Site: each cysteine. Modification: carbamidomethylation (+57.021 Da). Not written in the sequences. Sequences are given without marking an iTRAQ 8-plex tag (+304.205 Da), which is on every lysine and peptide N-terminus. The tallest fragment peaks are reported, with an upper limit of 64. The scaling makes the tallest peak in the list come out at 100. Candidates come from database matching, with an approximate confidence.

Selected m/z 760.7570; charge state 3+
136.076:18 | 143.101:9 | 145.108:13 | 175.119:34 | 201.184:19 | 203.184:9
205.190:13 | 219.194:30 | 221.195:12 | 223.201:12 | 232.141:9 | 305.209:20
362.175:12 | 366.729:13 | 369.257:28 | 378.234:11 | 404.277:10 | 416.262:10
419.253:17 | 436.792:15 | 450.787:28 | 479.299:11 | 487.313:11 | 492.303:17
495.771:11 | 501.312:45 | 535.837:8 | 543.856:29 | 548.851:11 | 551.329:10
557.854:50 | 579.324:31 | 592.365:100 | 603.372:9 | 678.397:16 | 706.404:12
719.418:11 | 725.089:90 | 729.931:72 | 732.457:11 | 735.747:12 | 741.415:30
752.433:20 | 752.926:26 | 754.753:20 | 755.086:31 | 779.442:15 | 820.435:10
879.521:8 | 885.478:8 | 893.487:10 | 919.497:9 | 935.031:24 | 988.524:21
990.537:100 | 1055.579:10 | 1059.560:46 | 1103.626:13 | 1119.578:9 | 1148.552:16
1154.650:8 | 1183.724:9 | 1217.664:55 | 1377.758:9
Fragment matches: b4++ = 557.854; b3++ = 501.312; y1 = 175.119; parent-NH3+++ = 755.086; y5 = 579.324; b2++ = 450.787; b1++ = 369.257; y9-H2O = 988.524; parent-H2O+++ = 754.753; imm. Y = 136.076; b3-H2O++ = 492.303; y10-H2O = 1148.552; y6 = 678.397; y7 = 779.442; b4-H2O++ = 548.851; y8 = 893.487; y4 = 416.262; y2 = 232.141
Sequence: KYTLCP[Oxidation]NTVYAIGR
Confidence in the match: 45%
Neutral mass: 2279.249 Da

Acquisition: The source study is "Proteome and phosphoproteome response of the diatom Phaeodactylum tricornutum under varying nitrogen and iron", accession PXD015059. This sample is of Phaeodactylum tricornutum origin. Experimental condition: material: cells. Protein digestion was performed with trypsin. Run on LTQ Orbitrap Velos.